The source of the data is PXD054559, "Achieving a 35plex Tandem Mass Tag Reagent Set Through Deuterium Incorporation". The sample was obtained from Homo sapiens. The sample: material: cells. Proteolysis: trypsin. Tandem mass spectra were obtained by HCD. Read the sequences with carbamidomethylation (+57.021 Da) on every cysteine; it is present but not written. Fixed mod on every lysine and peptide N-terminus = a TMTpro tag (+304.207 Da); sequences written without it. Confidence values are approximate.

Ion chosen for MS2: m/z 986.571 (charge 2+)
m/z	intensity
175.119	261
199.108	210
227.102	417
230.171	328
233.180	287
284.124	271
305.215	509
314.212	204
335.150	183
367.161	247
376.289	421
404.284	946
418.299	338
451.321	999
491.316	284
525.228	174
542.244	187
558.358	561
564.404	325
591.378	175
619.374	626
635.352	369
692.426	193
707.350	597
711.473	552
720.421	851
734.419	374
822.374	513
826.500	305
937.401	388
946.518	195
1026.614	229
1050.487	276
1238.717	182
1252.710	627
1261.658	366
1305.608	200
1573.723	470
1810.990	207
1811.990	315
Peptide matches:
* VSQTPESLDFLK - 99%
PTMs: only the fixed ones
Intensity explained: 56%
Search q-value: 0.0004
From protein: Unconventional myosin-Ie (MYO1E, Q12965)
Location: 1008-1019
Observed mass: 1971.127 Da
Order not fixed by the main ion series: P5-E6, S7-L8
Fragment matches:
int(TP) 199.108
int(PE) 227.102
cleaved tag 305.215
a_1 376.289
b_1 404.284
y_1 451.321
b_2 491.316
int(PESLD) 542.244
y_2 564.404
a_3 591.378
b_3 619.374
a_4 692.426
y_3 711.473
b_4 720.421
y_4 826.500
b_6 946.518
y_6 1026.614
y_8 1252.710
b_9 1261.658